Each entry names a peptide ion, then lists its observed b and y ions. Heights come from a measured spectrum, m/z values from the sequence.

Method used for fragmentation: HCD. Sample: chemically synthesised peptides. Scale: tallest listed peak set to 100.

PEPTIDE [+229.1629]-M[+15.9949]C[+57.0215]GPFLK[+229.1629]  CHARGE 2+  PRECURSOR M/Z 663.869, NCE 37
367.24(4) = y4 2+,376.28(100) = y1,377.21(20) = b1,475.77(2) = y6 2+,489.36(38) = y2,
537.24(6) = b2,594.26(6) = b3,636.43(8) = y3,733.48(37) = y4,790.50(53) = y5,
838.38(4) = b5,950.53(33) = y6

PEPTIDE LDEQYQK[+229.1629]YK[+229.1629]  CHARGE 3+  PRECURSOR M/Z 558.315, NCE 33
229.12(32) = b2,358.16(11) = b3,376.28(89) = y1,448.80(45) = y3 2+,486.22(14) = b4,
512.83(79) = y4 2+,539.34(73) = y2,594.36(100) = y5 2+,658.39(36) = y6 2+,722.91(34) = y7 2+,
780.43(38) = y8 2+

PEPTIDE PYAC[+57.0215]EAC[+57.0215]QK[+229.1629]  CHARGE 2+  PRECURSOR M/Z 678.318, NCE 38
261.12(100) = b2,332.16(43) = b3,376.28(78) = y1,504.33(55) = y2,664.36(78) = y3,
735.40(79) = y4,864.44(51) = y5,1024.48(51) = y6,1095.51(58) = y7,1258.58(15) = y8

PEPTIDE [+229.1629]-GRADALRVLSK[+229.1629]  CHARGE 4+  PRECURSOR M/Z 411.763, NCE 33
222.15(17) = b2 2+,232.16(3) = y2 2+,257.67(2) = b3 2+,287.19(2) = b1,315.18(100) = b4 2+,
323.86(28) = b7 3+,350.70(16) = b5 2+,376.28(30) = y1,394.58(3) = b9 3+,407.24(22) = b6 2+,
416.28(4) = y5 2+,423.59(4) = b10 3+,463.31(89) = y2,472.83(20) = y6 2+,485.29(3) = b7 2+,
508.34(98) = y7 2+,514.33(2) = b3,565.86(22) = y8 2+,576.39(22) = y3,601.38(15) = y9 2+,
629.36(2) = b4,634.89(1) = b10 2+,675.46(9) = y4

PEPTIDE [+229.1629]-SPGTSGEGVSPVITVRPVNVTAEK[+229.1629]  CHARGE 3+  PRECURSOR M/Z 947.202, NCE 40
317.20(100) = b1,376.28(66) = y1,471.28(13) = b3,505.32(17) = y2,572.32(14) = b4,
576.36(22) = y3,659.36(7) = b5,671.41(5) = y10 2+,677.40(24) = y4,716.38(10) = b6,
776.47(8) = y5,845.42(23) = b7,876.53(18) = y14 2+,890.51(13) = y6,902.44(31) = b8,
920.05(14) = y15 2+,989.58(5) = y7,998.09(11) = y17 2+,1001.51(18) = b9,1086.64(38) = y8,
1088.54(23) = b10,1134.64(8) = y20 2+,1185.17(5) = y21 2+,1242.74(5) = y9,1262.20(15) = y23 2+,
1284.66(9) = b12,1442.85(6) = y11,1752.06(8) = y14,1839.09(14) = y15

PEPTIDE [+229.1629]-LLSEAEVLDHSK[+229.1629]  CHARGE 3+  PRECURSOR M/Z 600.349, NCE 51
300.69(6) = y3 2+,343.25(75) = b1,376.28(41) = y1,456.34(50) = b2,463.31(83) = y2,
543.37(45) = b3,600.37(16) = y3,672.41(100) = b4,743.45(48) = b5,828.48(2) = y5,
872.49(29) = b6,971.56(2) = b7

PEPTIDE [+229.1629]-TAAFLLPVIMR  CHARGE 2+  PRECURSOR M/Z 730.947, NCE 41
175.12(67) = y1,306.16(9) = y2,331.22(30) = b1,402.26(24) = b2,419.24(7) = y3,
473.29(45) = b3,615.36(32) = y5,620.36(73) = b4,728.45(13) = y6,733.44(100) = b5,
841.53(15) = y7,846.53(67) = b6,988.60(17) = y8,1042.65(6) = b8,1059.64(16) = y9,
1130.68(26) = y10

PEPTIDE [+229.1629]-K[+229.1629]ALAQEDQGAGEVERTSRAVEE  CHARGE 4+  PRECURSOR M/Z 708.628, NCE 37
148.06(11) = y1,294.22(15) = b1 2+,329.74(41) = b2 2+,386.28(67) = b3 2+,421.80(48) = b4 2+,
474.25(22) = y8 2+,485.83(52) = b5 2+,550.35(37) = b6 2+,587.43(7) = b1,588.30(33) = y10 2+,
607.86(100) = b7 2+,671.89(37) = b8 2+,681.04(7) = b15 3+,681.34(15) = y12 2+,690.34(15) = y6,
700.40(41) = b9 2+,716.85(4) = y13 2+,735.92(19) = b10 2+,743.73(4) = b17 3+,745.37(30) = y14 2+,
764.43(15) = b11 2+,771.55(7) = b3,791.39(15) = y7,809.40(78) = y15 2+,828.95(26) = b12 2+,
842.59(7) = b4,866.91(26) = y16 2+,931.43(22) = y17 2+,943.01(7) = b14 2+,995.46(11) = y18 2+,
1030.98(22) = y19 2+,1087.52(7) = y20 2+,1123.04(7) = y21 2+

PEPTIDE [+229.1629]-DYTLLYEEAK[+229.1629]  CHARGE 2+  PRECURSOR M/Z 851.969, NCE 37
345.20(100) = b1,376.28(69) = y1,447.31(40) = y2,508.26(27) = b2,576.36(26) = y3,
609.31(51) = b3,705.40(30) = y4,722.39(68) = b4,835.48(63) = b5,868.46(41) = y5,
981.55(27) = y6,998.54(19) = b6,1094.63(13) = y7,1127.58(17) = b7,1195.68(11) = y8,
1256.62(15) = b8,1327.66(7) = b9,1358.74(10) = y9

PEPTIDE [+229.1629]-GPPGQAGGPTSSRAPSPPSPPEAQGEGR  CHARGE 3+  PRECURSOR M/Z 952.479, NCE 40
175.12(33) = y1,232.14(72) = y2,287.19(100) = b1,384.24(30) = b2,418.20(16) = y4,
422.20(7) = y8 2+,470.73(35) = y9 2+,538.32(16) = b4,546.26(11) = y5,611.30(42) = y12 2+,
617.30(77) = y6,666.38(43) = b5,690.37(42) = b13 2+,725.88(12) = b14 2+,737.41(35) = b6,
746.34(6) = y7,794.44(30) = b7,816.91(5) = y16 2+,817.93(29) = b16 2+,843.40(30) = y8,
851.46(56) = b8,860.42(8) = y17 2+,903.94(8) = y18 2+,940.45(82) = y9,954.46(6) = y19 2+,
958.49(29) = b19 2+,1002.99(13) = y20 2+,1027.48(21) = y10,1031.50(15) = y21 2+,1049.56(11) = b10,
1060.01(31) = y22 2+,1095.53(28) = y23 2+,1120.07(15) = b22 2+,1124.53(51) = y11,1159.56(8) = y24 2+,
1188.07(21) = y25 2+,1221.59(84) = y12,1223.62(16) = b12,1236.60(37) = y26 2+,1285.12(30) = y27 2+,
1308.62(15) = y13,1341.16(22) = b27 2+,1405.67(67) = y14,1476.71(27) = y15